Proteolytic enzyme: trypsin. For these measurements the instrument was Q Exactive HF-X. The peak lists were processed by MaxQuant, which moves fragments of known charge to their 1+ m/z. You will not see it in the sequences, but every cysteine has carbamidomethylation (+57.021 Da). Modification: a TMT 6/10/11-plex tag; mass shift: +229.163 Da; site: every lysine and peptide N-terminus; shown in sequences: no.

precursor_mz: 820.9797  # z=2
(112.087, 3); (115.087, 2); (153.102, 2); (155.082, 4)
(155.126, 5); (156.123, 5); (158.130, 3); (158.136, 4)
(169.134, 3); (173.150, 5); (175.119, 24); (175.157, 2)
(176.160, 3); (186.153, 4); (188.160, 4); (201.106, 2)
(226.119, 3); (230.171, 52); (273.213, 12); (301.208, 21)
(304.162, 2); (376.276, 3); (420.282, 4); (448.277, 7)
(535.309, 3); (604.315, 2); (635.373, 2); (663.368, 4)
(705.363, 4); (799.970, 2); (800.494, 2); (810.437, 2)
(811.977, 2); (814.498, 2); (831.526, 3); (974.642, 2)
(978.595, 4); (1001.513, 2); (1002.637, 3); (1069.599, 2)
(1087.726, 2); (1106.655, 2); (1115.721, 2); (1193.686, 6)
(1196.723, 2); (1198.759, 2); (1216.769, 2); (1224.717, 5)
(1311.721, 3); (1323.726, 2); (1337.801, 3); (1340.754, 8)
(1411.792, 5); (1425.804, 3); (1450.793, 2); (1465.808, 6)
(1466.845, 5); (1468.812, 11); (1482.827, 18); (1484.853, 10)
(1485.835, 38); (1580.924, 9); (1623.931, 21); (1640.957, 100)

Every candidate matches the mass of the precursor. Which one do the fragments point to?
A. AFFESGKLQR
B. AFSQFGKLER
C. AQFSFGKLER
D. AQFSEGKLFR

Best fit: B

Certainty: firm, 99%
Identified fragments:
  1640.96 precursor
  230.17 cleaved tag
  175.12 y1
  301.21 b1
  273.21 a1
  1340.75 y9
  448.28 b2
  1193.69 y8
  1224.72 b7
  1466.85 b9
  420.28 a2
  663.37 b4
  978.60 y6
  535.31 b3
  112.09 imm R-NH3
  1337.80 b8
  831.53 y5
  814.50 y5-NH3
  810.44 b5
  811.98 precursor-H2O^2
  304.16 y2
  1106.66 y7
  1323.73 y9-NH3
  635.37 a4
  1196.72 a7